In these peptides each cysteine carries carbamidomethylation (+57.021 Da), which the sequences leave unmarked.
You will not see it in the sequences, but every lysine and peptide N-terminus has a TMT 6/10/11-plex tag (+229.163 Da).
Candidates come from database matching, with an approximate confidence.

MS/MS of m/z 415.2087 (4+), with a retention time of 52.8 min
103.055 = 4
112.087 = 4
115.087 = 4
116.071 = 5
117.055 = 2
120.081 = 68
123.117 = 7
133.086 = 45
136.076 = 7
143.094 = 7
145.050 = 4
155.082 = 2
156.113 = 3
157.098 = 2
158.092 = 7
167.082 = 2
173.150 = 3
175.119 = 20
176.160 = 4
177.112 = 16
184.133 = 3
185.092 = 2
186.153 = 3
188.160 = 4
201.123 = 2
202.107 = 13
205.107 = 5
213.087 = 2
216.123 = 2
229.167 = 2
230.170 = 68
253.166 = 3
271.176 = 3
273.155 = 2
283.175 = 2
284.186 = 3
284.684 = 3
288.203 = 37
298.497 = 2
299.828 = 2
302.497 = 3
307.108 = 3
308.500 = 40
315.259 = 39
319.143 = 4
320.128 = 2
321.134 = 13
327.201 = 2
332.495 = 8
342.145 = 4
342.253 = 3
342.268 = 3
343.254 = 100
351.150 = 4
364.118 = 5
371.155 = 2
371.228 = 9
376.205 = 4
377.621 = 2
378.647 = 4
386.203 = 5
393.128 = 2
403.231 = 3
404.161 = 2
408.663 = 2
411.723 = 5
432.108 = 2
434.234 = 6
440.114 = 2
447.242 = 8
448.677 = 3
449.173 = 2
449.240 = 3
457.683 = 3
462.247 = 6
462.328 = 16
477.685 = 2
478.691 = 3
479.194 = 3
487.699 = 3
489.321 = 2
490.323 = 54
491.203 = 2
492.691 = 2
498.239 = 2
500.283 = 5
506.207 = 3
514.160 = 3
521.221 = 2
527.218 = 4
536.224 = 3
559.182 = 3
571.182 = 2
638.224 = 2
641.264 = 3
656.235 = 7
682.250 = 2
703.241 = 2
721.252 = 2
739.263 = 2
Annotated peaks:
175.12 → y1 +R
288.20 → y2 +L
403.23 → y3 +D
500.28 → y4 +P
408.66 → y6++ +D[+37.9469]Y
487.70 → y8++ +SA
536.22 → y9++ +P
343.25 → b1 +L
490.32 → b2 +F
158.09 → y1-NH3
271.18 → y2-NH3
386.20 → y3-NH3
478.69 → y8-H2O++
527.22 → y9-H2O++
315.26 → a1
462.33 → a2
157.10 → internal PS-CO
167.08 → internal PS-H2O
185.09 → internal PS
213.09 → internal PD
112.09 → imm(R-NH3)
120.08 → imm(F)
136.08 → imm(Y)
230.17 → tag ion
479.19 → y8-H2O++ M+1
Peptide candidates: {"LFPPSADYPDLR with a calcium ion in place of two protons (+37.947 Da) (unlocalised)": "90%"}
Source protein: Creatine kinase S-type, mitochondrial (Ckmt2, Q6P8J7)
Position in protein: 47-58

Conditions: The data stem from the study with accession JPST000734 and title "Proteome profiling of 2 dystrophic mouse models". This sample is of Mus musculus origin. The sample: strain: C57BL/6 background; material: tibialis anterior muscle; health: mixed: healthy and Duchenne muscular dystrophy models; multiplexed genotypes: wild type, mdx, mdx52 (3 mice each); fraction: IEF fraction 27. Proteolysis: trypsin. Instrument: Q Exactive; fragmentation: HCD.